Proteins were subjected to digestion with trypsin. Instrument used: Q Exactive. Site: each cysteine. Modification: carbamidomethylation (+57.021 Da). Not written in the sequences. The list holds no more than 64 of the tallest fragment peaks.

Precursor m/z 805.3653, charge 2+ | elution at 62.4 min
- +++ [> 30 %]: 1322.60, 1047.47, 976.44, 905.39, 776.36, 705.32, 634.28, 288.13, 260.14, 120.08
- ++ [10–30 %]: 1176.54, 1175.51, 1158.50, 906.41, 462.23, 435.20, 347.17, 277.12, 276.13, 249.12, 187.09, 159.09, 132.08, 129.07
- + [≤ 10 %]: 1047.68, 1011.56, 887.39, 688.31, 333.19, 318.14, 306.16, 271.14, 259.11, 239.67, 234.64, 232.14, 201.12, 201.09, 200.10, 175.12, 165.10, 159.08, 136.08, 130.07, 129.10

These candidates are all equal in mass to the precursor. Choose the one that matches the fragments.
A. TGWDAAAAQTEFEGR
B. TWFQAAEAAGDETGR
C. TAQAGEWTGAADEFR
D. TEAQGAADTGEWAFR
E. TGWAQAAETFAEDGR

Choose B, TWFQAAEAAGDETGR. b and y ions matched: 3 for A, 13 for B, 1 for C, 1 for D and 4 for E.

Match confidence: near certain
Matched peaks: y1 +R at 175.12, y2 +G at 232.14, y3 +T at 333.19, y4 +E at 462.23, y6 +GD at 634.28, y7 +A at 705.32, y8 +A at 776.36, y9 +E at 905.39, y11 +AA at 1047.47, y12 +Q at 1175.51, y13 +F at 1322.60, b2 +TW at 288.13, b3 +F at 435.20, y12-17 at 1158.50, b6-17 at 688.31, a2 at 260.14, int. AG at 129.07, int. TG at 159.08, int. QA at 200.10, int. AE at 201.09, int. QAA at 271.14, int. FQ at 276.13, int. FQA at 347.17, imm F at 120.08, imm W at 159.09